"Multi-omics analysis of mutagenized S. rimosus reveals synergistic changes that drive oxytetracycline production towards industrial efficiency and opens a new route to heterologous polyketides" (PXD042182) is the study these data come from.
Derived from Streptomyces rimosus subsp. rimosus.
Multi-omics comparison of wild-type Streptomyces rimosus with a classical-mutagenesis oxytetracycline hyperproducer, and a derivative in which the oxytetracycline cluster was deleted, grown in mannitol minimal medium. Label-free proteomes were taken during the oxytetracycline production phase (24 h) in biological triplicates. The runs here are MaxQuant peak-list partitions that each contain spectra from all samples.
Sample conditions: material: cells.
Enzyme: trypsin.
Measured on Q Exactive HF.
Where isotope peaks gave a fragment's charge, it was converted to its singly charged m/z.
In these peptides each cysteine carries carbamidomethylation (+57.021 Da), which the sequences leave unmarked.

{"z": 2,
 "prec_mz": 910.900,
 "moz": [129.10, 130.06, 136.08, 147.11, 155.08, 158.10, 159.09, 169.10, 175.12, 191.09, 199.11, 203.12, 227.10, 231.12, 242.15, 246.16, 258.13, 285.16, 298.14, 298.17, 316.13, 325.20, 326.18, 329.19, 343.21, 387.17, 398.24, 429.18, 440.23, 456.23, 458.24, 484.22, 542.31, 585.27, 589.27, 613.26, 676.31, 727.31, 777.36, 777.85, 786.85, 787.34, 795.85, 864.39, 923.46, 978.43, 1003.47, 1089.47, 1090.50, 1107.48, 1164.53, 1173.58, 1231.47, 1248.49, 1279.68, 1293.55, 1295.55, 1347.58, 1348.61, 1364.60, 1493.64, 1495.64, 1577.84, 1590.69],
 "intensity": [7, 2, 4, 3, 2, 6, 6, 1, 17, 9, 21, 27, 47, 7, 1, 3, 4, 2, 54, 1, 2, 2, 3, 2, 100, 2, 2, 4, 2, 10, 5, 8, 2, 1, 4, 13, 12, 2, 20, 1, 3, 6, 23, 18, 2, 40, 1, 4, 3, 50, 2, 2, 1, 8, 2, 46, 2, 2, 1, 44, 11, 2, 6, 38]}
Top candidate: MVPEAWENSTSMDPAR
Reliability: 0.99
Modified residues: none | Elemental formula: C76H117N21O27S2 | Calculated mass: 1819.7869 Da | Matched intensity: 87% | Backbone bonds with an ion: 14 of 15 | From protein: Glutamate synthase (NADPH) large chain (gltB1, A0ABY3ZAX9) | Location: 335-350 | Organism: Streptomyces rimosus | Peptide ends: one end was not made by the enzyme | Residues whose order the peaks leave open: M1-V2
Fragment matches:
m/z 159.09: immonium W
m/z 169.10: int(PA)
m/z 175.12: y1
m/z 199.11: int(PE-CO)
m/z 203.12: a2
m/z 227.10: int(PE)
m/z 231.12: b2
m/z 246.16: y2
m/z 258.13: int(AW)
m/z 298.14: int(PEA)
m/z 326.18: y3-NH3
m/z 343.21: y3
m/z 387.17: int(EAW)
m/z 440.23: y4-H2O
m/z 458.24: y4
m/z 484.22: int(PEAW)
m/z 589.27: y5
m/z 613.26: int(PEAWE)
m/z 676.31: y6
m/z 727.31: int(PEAWEN)
m/z 777.36: y7
m/z 786.85: y14-H2O 2+
m/z 787.34: y14-NH3 2+
m/z 795.85: y14 2+
m/z 864.39: y8
m/z 978.43: y9
m/z 1089.47: y10-H2O
m/z 1107.48: y10
m/z 1293.55: y11
m/z 1347.58: y12-NH3
m/z 1364.60: y12
m/z 1493.64: y13
m/z 1590.69: y14